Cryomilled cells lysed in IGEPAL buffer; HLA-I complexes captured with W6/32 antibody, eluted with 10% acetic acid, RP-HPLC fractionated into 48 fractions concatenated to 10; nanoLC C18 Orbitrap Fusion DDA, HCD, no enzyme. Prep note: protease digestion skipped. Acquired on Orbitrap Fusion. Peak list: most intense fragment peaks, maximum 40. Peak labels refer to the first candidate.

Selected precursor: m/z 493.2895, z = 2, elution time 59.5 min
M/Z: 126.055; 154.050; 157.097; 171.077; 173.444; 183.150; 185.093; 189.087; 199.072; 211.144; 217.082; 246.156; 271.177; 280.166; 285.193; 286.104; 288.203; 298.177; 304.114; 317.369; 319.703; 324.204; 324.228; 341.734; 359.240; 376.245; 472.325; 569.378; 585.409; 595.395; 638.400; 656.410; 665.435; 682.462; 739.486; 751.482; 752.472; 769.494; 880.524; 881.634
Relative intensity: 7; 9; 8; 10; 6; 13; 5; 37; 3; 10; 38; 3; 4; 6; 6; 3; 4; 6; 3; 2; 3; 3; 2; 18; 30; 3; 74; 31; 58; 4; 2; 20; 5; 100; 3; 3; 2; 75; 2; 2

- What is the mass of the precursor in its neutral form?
  First m/z − 1.00728, then × 2: 984.564 Da.

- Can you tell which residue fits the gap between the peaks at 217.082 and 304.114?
  The separation is 87.032, consistent with serine (S) at residue mass 87.032.

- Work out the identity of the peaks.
  y2 +RI	288.203
y3 +A	359.240
y4 +L	472.325
y5 +L	585.409
y6 +P	682.462
y6(2+)	341.734
y7 +S	769.494
b2 +SE	217.082
b3 +S	304.114
y2-NH3	271.177
y6-NH3	665.435
y7-H2O	751.482
y7-NH3	752.472
y7-H2O(2+)	376.245
y8-H2O	880.524
b2-H2O	199.072
b3-H2O	286.104
a2	189.087
internal SP-CO	157.097
internal PL-CO	183.150
internal SP	185.093
internal PL	211.144
internal SPL-H2O	280.166
internal SPL	298.177
internal PLL	324.228

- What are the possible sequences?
    SESPLLARI (confident, 99%)

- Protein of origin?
  NUAK family SNF1-like kinase 1 (NUAK1, O60285), residues 323 to 331.